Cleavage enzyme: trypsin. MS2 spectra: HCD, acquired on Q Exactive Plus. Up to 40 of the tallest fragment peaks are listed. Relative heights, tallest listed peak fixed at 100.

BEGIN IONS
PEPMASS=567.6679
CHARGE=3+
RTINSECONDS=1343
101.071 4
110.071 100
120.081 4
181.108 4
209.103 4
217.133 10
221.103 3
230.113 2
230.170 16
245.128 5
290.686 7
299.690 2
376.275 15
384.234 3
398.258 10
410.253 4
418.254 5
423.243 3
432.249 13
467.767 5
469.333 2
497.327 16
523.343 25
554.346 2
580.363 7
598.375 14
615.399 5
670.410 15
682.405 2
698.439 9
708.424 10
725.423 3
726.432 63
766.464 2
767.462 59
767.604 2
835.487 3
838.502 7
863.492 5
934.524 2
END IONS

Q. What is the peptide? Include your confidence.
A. {"(+229.16)-PAVTQHAPFFK(+229.16)": "confident, 99%"}

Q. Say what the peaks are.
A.
- 101.071: immonium Q
- 110.071: immonium H
- 120.081: immonium F
- 181.108: int(HA-28)
- 209.103: int(HA)
- 217.133: int(PF-28)
- 230.113: int(TQ)
- 230.170: whole tag
- 245.128: int(PF)
- 376.275: y1
- 384.234: y4^2+
- 398.258: b2
- 423.243: b6-18^2+
- 432.249: b6^2+
- 467.767: b7^2+
- 469.333: a3
- 497.327: b3
- 523.343: y2
- 580.363: b4-18
- 598.375: b4
- 670.410: y3
- 698.439: a5
- 708.424: b5-18
- 726.432: b5
- 767.462: y4
- 838.502: y5
- 863.492: b6
- 934.524: b7